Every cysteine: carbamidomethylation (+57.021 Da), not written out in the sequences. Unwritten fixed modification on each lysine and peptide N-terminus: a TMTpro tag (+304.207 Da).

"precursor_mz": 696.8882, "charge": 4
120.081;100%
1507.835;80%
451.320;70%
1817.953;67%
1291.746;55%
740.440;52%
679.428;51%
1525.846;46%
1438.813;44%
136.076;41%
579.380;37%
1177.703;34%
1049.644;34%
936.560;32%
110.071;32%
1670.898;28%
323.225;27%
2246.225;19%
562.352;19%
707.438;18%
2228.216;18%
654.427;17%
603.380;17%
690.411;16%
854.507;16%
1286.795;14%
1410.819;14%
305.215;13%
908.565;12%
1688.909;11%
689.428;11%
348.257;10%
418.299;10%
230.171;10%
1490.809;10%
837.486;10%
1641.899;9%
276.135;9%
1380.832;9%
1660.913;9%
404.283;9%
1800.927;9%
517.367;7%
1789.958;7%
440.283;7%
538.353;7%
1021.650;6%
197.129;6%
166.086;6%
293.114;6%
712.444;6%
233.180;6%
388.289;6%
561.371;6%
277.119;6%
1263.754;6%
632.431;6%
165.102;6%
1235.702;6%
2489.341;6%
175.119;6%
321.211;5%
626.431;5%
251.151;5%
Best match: NLAHPVIQNFSYEIFQQK
Probability: 0.98
Competing matches: none in contention
Matched intensity: 76%; Backbone bonds with an ion: 15 of 17; Protein match: Telomeric repeat-binding factor (Terf2, D3ZJF7); Residues: 242-259; Taxon: Rattus norvegicus; Stretches of unproven order: N1-A3
Fragment ions:
- y1, 451.32
- y2, 579.38
- y3, 707.44
- y4, 854.51
- b3, 603.38
- b4, 740.44
- b5, 837.49
- b6, 936.56
- b7, 1049.64
- b8, 1177.70
- b9, 1291.75
- b10, 1438.81
- b11, 1525.85
- b12, 1688.91
- b13, 1817.95
- y2-H2O, 561.37
- y2-NH3, 562.35
- y3-H2O, 689.43
- y3-NH3, 690.41
- b11-H2O, 1507.84
- b12-H2O, 1670.90
- b13-NH3, 1800.93
- a4, 712.44
- a6, 908.57
- a7, 1021.65
- a9, 1263.75
- a10, 1410.82
- a12, 1660.91
- a13, 1789.96
- PV internal, 197.13
- FQ internal, 276.14
- YE internal, 293.11
- imm H, 110.07
- imm F, 120.08
- imm Y, 136.08
- tag ion, 305.22

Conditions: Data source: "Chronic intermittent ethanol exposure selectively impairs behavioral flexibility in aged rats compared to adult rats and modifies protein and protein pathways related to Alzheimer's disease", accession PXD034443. Sample origin: Rattus norvegicus. Cleaved with trypsin. These spectra were measured on Q Exactive HF.